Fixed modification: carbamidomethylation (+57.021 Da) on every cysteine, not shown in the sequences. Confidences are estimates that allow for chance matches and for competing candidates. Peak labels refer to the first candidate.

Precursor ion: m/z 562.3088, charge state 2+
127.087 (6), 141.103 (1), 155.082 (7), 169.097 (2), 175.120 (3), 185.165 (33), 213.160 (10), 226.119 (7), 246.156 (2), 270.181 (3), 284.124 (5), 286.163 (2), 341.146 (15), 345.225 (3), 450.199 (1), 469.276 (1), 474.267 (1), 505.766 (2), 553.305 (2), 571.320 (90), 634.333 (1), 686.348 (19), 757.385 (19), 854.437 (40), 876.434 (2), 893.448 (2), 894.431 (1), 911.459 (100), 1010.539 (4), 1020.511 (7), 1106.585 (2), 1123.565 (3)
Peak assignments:
175.120 y1
246.156 y2
345.225 y3
474.267 y4
571.320 y5
286.163 y5(2+)
686.348 y6
757.385 y7
854.437 y8
911.459 y9
505.766 y10(2+)
213.160 b2
270.181 b3
893.448 y9-H2O
894.431 y9-NH3
185.165 a2
127.087 internal-GP-CO
141.103 internal-PA-CO
155.082 internal-GP
169.097 internal-PA
226.119 internal-GPA
284.124 internal-PAD
341.146 internal-GPAD
Ranked matches:
1) LVGPADPEVAR, probability 99%
Error: -0.2 ppm
Share of listed intensity explained: 94%

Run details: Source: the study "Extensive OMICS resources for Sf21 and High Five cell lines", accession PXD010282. Organisms in this study: Spodoptera frugiperda and Trichoplusia ni. Experimental condition: strain: High Five; material: cells; extract: tryptic peptides, high pH reversed-phase prefractionated; method: MaxQuant Andromeda peak list, HCD FTMS. Cleavage enzyme: trypsin. Peaks come from MaxQuant's processed lists, in which most multiply charged fragments are given as 1+.